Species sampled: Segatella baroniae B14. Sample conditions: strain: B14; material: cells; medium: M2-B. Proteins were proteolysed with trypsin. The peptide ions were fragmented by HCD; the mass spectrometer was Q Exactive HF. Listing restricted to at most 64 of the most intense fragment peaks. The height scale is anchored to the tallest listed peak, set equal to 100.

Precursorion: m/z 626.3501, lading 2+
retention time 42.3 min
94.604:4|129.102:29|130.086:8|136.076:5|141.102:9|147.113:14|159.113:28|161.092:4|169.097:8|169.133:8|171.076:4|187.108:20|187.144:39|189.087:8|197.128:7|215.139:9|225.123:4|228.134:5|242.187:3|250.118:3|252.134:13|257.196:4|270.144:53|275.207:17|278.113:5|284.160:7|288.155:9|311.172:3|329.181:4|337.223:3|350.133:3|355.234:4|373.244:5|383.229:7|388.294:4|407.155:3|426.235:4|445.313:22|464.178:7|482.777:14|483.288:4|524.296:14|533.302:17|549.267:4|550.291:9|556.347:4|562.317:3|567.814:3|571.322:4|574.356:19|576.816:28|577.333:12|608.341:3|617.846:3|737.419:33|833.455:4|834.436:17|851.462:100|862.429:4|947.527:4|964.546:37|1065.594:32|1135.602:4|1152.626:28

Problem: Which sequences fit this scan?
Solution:
- VSTINYEGLKK (prob. 99%)

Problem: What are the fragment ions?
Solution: 851.462 y7; 270.144 b3-H2O; 187.144 internal TI-CO; 964.546 y8; 737.419 y6; 1065.594 y9; 129.102 y1-H2O; 159.113 a2; 576.816 y10++; 1152.626 y10; 445.313 y4; 187.108 b2; 574.356 y5; 275.207 y2; 834.436 y7-NH3; 533.302 y9++; 147.113 y1; 524.296 y9-H2O++; 482.777 y8++; 288.155 b3; 215.139 internal TI; 169.097 b2-H2O; 130.086 y1-NH3; 189.087 internal ST; 464.178 internal NYEG; 197.128 internal TI-H2O; 383.229 b4-H2O; 136.076 imm(Y); 228.134 internal IN; 278.113 internal NY; 426.235 y7++; 556.347 y5-H2O; 171.076 internal ST-H2O; 161.092 internal ST-CO; 257.196 y2-H2O; 388.294 y3; 833.455 y7-H2O; 947.527 y8-NH3; 1135.602 y10-NH3; 329.181 internal TIN; 350.133 internal YEG; 407.155 internal NYE; 567.814 y10-H2O++; 250.118 internal NY-CO; 311.172 internal TIN-H2O; 242.187 internal LK

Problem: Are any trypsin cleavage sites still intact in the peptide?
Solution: Missed cleavage count: 1; located after K10.

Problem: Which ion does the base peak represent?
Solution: m/z 851.462 is y7: the last 7 residues (NYEGLKK), charge 1+.

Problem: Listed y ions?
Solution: y1, y2, y3, y4, y5, y6, y7, y8, y9 and y10.

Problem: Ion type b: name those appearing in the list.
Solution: b2 and b3.